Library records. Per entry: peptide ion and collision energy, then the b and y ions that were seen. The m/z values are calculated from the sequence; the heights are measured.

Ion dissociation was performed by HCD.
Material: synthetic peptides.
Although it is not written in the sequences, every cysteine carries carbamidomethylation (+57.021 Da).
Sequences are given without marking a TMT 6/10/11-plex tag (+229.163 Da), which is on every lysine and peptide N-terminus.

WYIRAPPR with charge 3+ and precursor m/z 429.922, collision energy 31
175.1190 48 y1
185.1159 8 y3(2+)
220.6344 2 y4(2+)
272.1717 12 y2
298.6850 5 y5(2+)
355.2270 4 y6(2+)
369.2245 47 y3
416.2495 29 b1
424.7527 50 b4(2+)
436.7587 14 y7(2+)
440.2616 57 y4
460.2712 71 b5(2+)
508.7976 17 b6(2+)
557.3240 20 b7(2+)
579.3129 100 b2
596.3627 12 y5
692.3969 28 b3

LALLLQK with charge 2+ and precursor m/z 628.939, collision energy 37
343.2543 78 b1
376.2757 56 y1
414.2914 91 b2
504.3343 71 y2
527.3754 100 b3
617.4184 82 y3
640.4595 92 b4
730.5024 66 y4
753.5436 49 b5
843.5865 47 y5
881.6022 23 b6
914.6236 84 y6

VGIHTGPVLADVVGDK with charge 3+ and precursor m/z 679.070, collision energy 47
318.7052 45 b4(2+)
329.2386 15 b1
369.2290 24 b5(2+)
376.2757 72 y1
386.2601 70 b2
397.7397 51 b6(2+)
446.2661 53 b7(2+)
491.3027 9 y2
495.8003 17 b8(2+)
499.3441 100 b3
548.3242 40 y3
552.3423 3 b9(2+)
636.4031 24 b4
645.3744 2 b11(2+)
647.3926 19 y4
737.4507 7 b5
746.4610 5 y5
794.4722 10 b6
861.4879 3 y6
932.5250 4 y7
1045.6091 1 y8

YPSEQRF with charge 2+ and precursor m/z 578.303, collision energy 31
166.0863 9 y1
322.1874 3 y2
393.2336 62 b1
450.2459 60 y3
490.2863 4 b2
495.7639 40 b6(2+)
577.3184 17 b3
666.3206 4 y5
706.3609 80 b4
763.3734 100 y6
834.4195 23 b5

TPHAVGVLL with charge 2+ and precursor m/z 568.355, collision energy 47
245.1860 6 y2
318.6870 100 b4(2+)
331.2179 58 b1
354.7238 3 y7(2+)
368.2212 10 b5(2+)
396.7319 19 b6(2+)
428.2707 13 b2
565.3296 26 b3
636.3667 10 b4
792.4565 3 b6

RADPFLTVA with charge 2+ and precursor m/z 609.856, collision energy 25
189.1234 10 y2
290.1711 5 y3
408.7319 4 b5(2+)
465.2740 17 b6(2+)
515.7978 67 b7(2+)
565.3320 100 b8(2+)
572.3354 84 b3
647.3763 40 y6
816.4565 3 b5
929.5406 12 b6
1030.5883 8 b7

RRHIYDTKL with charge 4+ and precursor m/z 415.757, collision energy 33
132.1019 17 y1
264.8433 2 b4(3+)
271.6898 2 b2(2+)
319.1978 3 b5(3+)
340.2193 2 b3(2+)
357.5401 100 b6(3+)
386.2713 2 b1
391.2226 11 b7(3+)
478.2930 4 b5(2+)
489.3598 21 y2
491.2946 5 y6(2+)
510.3086 40 b8(3+)
535.8065 22 b6(2+)
586.3303 4 b7(2+)
590.4075 9 y3
705.4344 3 y4

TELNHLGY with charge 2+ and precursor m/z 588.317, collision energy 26
182.0812 2 y1
239.1026 2 y2
352.1867 3 y3
412.7268 100 b5(2+)
460.2605 3 b2
469.2689 40 b6(2+)
497.7796 28 b7(2+)
573.3445 3 b3
687.3875 27 b4
824.4464 12 b5

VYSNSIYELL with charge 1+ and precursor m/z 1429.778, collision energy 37
329.2386 100 b1
492.3019 40 b2
579.3340 27 b3
693.3769 48 b4
780.4089 68 b5
893.4930 20 b6
1056.5563 7 b7
1185.5989 6 b8

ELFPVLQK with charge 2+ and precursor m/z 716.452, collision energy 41
359.2128 100 b1
376.2757 41 y1
472.2969 90 b2
504.3343 33 y2
617.4184 35 y3
619.3653 71 b3
813.5396 70 y5
815.4865 18 b5
928.5705 11 b6
960.6080 16 y6
1056.6292 5 b7
1073.6920 7 y7